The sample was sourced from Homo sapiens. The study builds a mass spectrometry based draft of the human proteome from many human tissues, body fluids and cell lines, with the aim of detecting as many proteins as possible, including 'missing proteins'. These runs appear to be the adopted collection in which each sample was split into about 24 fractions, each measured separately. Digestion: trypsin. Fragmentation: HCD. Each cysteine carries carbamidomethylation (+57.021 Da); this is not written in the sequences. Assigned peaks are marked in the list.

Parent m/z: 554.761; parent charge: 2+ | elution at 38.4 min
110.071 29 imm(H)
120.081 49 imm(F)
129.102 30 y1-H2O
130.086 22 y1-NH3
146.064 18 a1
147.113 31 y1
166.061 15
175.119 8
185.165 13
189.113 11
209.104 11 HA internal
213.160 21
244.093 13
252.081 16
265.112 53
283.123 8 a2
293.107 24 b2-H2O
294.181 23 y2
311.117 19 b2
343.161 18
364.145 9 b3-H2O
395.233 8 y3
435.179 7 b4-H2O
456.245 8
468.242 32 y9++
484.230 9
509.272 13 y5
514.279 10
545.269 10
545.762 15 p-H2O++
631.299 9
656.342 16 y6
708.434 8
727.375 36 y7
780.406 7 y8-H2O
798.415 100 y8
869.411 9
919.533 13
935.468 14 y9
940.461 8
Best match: (ac)-MHAAFGGTFK
Chance of being right: 0.90
Theoretical neutral mass: 1107.5172 Da
Explained intensity: 67%
Backbone bonds with an ion: 8 of 9
Source protein: Phospholipid transfer protein (PLTP, P55058)
Species: Homo sapiens
Measured neutral mass: 1107.507 Da
Order taken from the database: none